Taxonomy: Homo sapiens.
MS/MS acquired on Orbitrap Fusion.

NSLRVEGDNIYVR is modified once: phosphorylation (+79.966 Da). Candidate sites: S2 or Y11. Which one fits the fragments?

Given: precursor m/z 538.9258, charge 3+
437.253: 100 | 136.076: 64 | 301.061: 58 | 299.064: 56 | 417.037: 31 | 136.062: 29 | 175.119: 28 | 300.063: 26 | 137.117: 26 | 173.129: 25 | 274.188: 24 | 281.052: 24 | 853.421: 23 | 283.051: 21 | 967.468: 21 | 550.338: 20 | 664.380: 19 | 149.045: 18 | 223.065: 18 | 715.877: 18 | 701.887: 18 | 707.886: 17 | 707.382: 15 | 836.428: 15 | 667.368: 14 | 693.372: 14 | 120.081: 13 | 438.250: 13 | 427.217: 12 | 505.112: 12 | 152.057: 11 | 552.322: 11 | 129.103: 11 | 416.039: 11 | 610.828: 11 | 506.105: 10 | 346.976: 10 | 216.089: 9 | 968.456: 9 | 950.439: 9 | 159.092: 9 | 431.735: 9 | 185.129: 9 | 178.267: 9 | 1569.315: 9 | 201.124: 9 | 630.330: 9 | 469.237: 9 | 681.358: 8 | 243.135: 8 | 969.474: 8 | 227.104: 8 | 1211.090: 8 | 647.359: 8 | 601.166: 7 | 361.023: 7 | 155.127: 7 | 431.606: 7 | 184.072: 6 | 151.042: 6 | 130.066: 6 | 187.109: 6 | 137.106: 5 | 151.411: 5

The answer is S2, corresponding to NS[Phospho]LRVEGDNIYVR. The ions y3 at 437.253, y4 at 550.338 and y5 at 664.380 fit S2 and not Y11.

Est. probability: 99%
Annotation: 437.25 (y3) | 136.08 (Imm-Y) | 175.12 (y1) | 274.19 (y2) | 853.42 (b8-H3PO4) | 967.47 (b9-H3PO4) | 550.34 (y4) | 664.38 (y5) | 701.89 (y12-H3PO4++) | 836.43 (y7) | 667.37 (y11++) | 438.25 (y3 isotope) | 427.22 (b8-H3PO4++) | 552.32 (b5-H3PO4) | 610.83 (y10++) | 968.46 (b9-H3PO4 isotope) | 969.47 (b9-H3PO4 2nd isotope) | 647.36 (y5-NH3) | 184.07 (b2-H3PO4)